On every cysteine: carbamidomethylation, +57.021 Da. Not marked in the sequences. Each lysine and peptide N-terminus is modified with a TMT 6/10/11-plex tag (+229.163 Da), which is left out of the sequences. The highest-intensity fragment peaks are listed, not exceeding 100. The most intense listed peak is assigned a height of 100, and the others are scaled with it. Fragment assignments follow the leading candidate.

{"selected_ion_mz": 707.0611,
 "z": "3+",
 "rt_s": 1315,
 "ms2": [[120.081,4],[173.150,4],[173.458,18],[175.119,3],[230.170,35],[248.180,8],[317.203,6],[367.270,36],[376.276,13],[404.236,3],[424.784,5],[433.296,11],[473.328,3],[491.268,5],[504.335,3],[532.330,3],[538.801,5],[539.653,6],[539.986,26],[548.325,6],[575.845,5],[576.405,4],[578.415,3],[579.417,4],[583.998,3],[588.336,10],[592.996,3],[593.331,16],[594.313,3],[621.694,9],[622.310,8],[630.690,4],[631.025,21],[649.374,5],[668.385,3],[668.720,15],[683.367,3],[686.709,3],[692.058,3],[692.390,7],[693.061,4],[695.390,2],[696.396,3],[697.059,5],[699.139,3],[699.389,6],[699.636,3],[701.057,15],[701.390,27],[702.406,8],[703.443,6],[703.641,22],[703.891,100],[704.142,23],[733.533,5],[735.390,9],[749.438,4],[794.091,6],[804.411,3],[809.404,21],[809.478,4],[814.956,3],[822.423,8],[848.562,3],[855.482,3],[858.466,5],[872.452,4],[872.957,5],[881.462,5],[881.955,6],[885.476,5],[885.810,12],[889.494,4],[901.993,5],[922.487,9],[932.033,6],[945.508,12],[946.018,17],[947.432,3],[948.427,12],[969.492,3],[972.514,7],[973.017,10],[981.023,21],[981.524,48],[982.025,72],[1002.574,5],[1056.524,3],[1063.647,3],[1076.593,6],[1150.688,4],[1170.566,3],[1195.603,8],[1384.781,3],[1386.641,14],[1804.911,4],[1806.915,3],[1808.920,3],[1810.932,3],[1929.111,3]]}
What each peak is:
mz,ion
120.08,immonium F
230.17,whole tag
317.20,b1+
367.27,y2++
376.28,y1+
404.24,b2+
424.78,y3++
491.27,b3+
532.33,y5++
575.85,y6++
594.31,a4+
622.31,b4+
649.37,y7++
701.06,prec-H2O+++
701.39,prec-NH3+++
733.53,y2+
735.39,b5+
749.44,y9++
804.41,b6-H2O+
814.96,y10++
822.42,b6+
848.56,y3+
858.47,y11++
872.45,b12++
872.96,b12++ 13C
901.99,y12++
969.49,b7+
1056.52,b8+
1063.65,y5+
1150.69,y6+
1170.57,b9+
1384.78,y8+
1386.64,b11+
Top candidate: SSSMLSFSNTDKK, probability 99%
Modifications: only the fixed ones
Elemental formula: C83[13C]12H158N19[15N]3O29S
Calculated monoisotopic mass: 2118.1599 Da
Precursor mass error: +0.7 ppm
Matched intensity: 27%
Backbone bonds with an ion: 12 of 12
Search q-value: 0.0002
Protein's organism: Homo sapiens
Neutral mass: 2118.161 Da

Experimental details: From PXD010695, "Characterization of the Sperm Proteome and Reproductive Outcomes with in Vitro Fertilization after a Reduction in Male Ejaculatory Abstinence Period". This one is from Homo sapiens. The sample: material: sperm from semen; clinical group: normal. Protein digestion was performed with trypsin. MS/MS on Orbitrap Fusion, fragmentation by HCD.